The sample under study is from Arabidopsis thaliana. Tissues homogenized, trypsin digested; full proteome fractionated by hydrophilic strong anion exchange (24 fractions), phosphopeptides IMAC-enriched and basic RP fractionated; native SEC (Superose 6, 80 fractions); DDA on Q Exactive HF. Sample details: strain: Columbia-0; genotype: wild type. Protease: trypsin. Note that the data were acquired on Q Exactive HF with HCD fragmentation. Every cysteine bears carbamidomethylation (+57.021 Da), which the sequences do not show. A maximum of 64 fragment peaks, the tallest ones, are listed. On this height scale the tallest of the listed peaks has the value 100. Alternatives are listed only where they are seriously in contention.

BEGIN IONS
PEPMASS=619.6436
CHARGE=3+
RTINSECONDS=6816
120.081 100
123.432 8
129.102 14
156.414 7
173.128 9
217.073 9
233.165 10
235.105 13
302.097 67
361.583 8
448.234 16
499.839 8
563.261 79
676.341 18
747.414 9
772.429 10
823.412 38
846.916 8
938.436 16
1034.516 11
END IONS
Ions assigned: 448.234 -> y3+ | 563.261 -> y4+ | 676.341 -> y5+ | 823.412 -> y6+ | 938.436 -> y7+ | 1034.516 -> b9+ | 120.081 -> F immonium
Candidate peptides:
1. SDKLQSLFDFIDICR, probability 90%
Theoretical neutral mass: 1855.9138 Da; Explained intensity: 61%; Backbone bonds with an ion: 5 of 14; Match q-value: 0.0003; From protein: Plant UBX domain-containing protein 13 (PUX13, Q9C5G7); Taxon: Arabidopsis thaliana; Stretches of unproven order: S1-F8, I13-R15